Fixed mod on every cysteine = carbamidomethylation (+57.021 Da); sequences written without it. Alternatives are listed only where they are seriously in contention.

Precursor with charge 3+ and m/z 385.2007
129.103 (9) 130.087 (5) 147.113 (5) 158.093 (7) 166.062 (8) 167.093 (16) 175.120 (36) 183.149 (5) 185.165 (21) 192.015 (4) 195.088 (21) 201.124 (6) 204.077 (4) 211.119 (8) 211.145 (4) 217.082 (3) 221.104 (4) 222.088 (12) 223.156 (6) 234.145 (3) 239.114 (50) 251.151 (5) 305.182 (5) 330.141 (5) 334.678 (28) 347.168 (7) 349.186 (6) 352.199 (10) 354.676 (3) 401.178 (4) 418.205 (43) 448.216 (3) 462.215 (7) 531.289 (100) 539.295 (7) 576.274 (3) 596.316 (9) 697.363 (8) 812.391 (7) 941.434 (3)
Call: LVEDTGPHASK
How sure: very strong, 99%
Modifications: none
Formula: C49H80N14O18
Theoretical neutral mass: 1152.5775 Da
Bonds covered: 8 of 10
Species: Chlamydomonas reinhardtii
Measured neutral mass: 1152.580 Da
Order not shown by the fragments: L1-V2, P7-H8
Fragment assignments: 147.113 y1 | 234.145 y2 | 305.182 y3 | 539.295 y5 | 596.316 y6 | 697.363 y7 | 349.186 y7++ | 812.391 y8 | 941.434 y9 | 129.103 y1-H2O | 130.087 y1-NH3 | 462.215 y9-H2O++ | 185.165 a2
Likely interfering peptide: THLAGDR/2 at m/z 385.20, with 175.120 y1 | 239.114 b2 | 347.168 y3 | 352.199 b3 | 418.205 y4 | 531.289 y5

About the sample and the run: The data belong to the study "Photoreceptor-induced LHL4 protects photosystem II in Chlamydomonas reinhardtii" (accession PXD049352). Source species: Chlamydomonas reinhardtii. Protease: trypsin. Instrument = Orbitrap Exploris 480.